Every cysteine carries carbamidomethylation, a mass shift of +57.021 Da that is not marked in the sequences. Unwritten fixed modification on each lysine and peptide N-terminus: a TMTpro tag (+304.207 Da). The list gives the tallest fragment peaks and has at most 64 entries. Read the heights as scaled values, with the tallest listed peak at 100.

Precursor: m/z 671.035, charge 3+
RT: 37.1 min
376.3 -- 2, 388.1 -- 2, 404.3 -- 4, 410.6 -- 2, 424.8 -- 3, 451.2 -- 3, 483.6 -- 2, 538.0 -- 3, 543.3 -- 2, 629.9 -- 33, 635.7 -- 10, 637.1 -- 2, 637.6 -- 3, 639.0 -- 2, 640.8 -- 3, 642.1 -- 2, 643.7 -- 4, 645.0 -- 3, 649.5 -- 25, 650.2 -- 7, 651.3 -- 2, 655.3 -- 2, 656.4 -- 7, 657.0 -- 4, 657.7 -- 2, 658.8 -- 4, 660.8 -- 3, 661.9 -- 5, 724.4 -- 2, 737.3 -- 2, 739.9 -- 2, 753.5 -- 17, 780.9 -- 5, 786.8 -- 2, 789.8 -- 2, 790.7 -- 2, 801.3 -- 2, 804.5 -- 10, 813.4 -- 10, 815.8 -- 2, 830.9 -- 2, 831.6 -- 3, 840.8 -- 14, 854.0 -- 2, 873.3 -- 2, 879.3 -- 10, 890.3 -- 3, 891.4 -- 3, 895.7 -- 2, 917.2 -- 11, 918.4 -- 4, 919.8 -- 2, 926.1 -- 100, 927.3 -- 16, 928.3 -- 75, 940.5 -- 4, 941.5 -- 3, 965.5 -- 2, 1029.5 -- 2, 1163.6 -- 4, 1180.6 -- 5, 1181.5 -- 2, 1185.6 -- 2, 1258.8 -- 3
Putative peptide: VCAGRPTPDSQSK
Probability correct: 0.99
Intensity explained: 22%
Bonds covered: 4 of 12
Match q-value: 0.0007
Species: Mus musculus
Precursor neutral mass: 2010.083 Da
Fragment annotation: b1 (404.3), b5²⁺ (424.8), y1 (451.2), b9²⁺ (629.9), y3-NH3 (649.5), y4 (753.5), b12²⁺ (780.9), y12²⁺ (804.5), y8 (1163.6), b9 (1258.8)

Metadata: The sample comes from Mus musculus. Sample conditions: material: retina; mixed conditions: nine mouse strains at 4, 12 and 18 months, both sexes, plus pooled carrier channel. Proteins were cut into peptides with trypsin. Data were collected with CID fragmentation on Orbitrap Eclipse. The fragment scans are low resolution (about ±0.5 m/z).